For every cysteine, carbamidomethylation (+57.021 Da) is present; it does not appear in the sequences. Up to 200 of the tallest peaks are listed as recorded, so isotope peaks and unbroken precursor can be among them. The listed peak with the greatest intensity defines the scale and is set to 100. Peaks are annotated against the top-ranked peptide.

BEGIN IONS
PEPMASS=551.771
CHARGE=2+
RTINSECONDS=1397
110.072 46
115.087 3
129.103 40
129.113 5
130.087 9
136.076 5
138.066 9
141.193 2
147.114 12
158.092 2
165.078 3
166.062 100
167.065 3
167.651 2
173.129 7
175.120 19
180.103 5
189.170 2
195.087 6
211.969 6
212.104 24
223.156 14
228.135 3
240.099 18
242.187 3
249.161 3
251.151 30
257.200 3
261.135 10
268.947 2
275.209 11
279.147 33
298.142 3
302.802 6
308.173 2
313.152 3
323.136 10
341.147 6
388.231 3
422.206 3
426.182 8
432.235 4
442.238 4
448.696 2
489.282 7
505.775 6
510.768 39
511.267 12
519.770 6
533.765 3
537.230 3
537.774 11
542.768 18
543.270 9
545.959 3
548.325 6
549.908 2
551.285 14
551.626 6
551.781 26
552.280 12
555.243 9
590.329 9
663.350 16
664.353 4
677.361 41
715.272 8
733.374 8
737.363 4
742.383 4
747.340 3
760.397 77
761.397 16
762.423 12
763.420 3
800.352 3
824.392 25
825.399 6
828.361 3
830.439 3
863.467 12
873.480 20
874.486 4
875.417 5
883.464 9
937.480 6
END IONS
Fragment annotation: 175.120 is y1 +R | 388.231 is y3 +NV | 489.282 is y4 +T | 590.329 is y5 +T | 677.361 is y6 +S | 824.392 is y7 +M[+15.9949] | 937.480 is y8 +I | 166.062 is b1 +[+27.9949]-H | 279.147 is b2 +I | 426.182 is b3 +M[+15.9949] | 158.092 is y1-NH3 | 760.397 is y7-CH4SO | 873.480 is y8-CH4SO | 261.135 is b2-H2O | 138.066 is a1 | 251.151 is a2 | 519.770 is precursor-CH4SO^2 | 542.768 is precursor-H2O^2 | 110.072 is imm(H) | 129.113 is imm(R) | 167.065 is b1 13C | 543.270 is precursor-H2O^2 13C | 761.397 is y7-CH4SO 13C | 825.399 is y7 13C | 874.486 is y8-CH4SO 13C
Leading candidate: [+27.9949]-HIM[+15.9949]STTNVR
Chance of being right: 0.90
Mods: formylation on the N-terminus and oxidation on M3 | Chemical formula: C44H75N15O16S | Matched intensity: 52% | Bonds covered: 7 of 8 | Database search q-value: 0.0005 | Residues the ladder does not order: N7-V8

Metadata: The study covers Mus musculus and Rattus norvegicus. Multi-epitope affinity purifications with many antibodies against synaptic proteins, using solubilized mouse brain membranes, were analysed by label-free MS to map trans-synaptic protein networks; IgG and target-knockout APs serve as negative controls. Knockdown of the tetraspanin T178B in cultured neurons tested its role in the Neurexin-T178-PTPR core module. Digestion enzyme: trypsin. The data were collected using HCD fragmentation.